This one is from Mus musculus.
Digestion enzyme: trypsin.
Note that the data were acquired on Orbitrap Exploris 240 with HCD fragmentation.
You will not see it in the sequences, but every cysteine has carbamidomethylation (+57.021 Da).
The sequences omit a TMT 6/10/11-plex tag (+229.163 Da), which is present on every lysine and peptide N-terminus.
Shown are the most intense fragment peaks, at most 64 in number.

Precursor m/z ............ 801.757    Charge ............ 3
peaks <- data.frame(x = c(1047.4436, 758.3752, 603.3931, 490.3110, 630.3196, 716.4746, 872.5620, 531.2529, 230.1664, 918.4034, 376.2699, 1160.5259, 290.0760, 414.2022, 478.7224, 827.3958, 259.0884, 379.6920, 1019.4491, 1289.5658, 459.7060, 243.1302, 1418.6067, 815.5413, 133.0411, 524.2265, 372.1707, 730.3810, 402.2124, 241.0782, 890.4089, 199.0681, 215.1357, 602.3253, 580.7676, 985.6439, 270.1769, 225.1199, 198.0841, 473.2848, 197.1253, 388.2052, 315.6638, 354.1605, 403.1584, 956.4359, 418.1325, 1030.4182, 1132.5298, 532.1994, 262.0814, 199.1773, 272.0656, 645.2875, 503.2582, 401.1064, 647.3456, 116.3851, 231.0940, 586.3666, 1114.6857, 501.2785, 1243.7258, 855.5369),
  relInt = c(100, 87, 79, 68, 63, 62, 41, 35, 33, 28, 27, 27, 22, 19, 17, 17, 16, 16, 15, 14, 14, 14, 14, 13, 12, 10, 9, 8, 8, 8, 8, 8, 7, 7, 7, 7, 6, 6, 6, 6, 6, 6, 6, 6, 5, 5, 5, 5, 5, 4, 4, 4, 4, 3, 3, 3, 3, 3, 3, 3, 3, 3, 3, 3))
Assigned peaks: Imm-C(cam) 133.0411 | EI-CO internal 215.1357 | EI-H2O internal 225.1199 | whole tag 230.1664 | EE-CO internal 231.0940 | EE-H2O internal 241.0782 | EI internal 243.1302 | EE internal 259.0884 | CE-CO internal 262.0814 | LGV internal 270.1769 | CE-H2O internal 272.0656 | CE internal 290.0760 | EIE-H2O internal 354.1605 | EIE internal 372.1707 | y1+ 376.2699 | b2+ 402.2124 | CEI internal 403.1584 | QCE internal 418.1325 | y2-NH3+ 473.2848 | y2+ 490.3110 | a3+ 503.2582 | b3+ 531.2529 | CEIE internal 532.1994 | y3-NH3+ 586.3666 | a4+ 602.3253 | y3+ 603.3931 | b4+ 630.3196 | y4+ 716.4746 | a5+ 730.3810 | b5+ 758.3752 | y5+ 815.5413 | y6-NH3+ 855.5369 | y6+ 872.5620 | a6+ 890.4089 | b6+ 918.4034 | y7+ 985.6439 | a7+ 1019.4491 | b7-NH3+ 1030.4182 | b7+ 1047.4436 | y8+ 1114.6857 | a8+ 1132.5298 | b8+ 1160.5259 | y9+ 1243.7258 | b9+ 1289.5658 | b10+ 1418.6067
Peptide matches:
  GDEVQCEIEELGVIINK (prob. 99%)
Modified residues: only the fixed ones
Monoisotopic mass: 2402.2769 Da
Share of listed intensity explained: 85%
Backbone bonds with an ion: 15 of 16
Protein's organism: Mus musculus
Observed mass: 2402.249 Da
Stretches of unproven order: G1-D2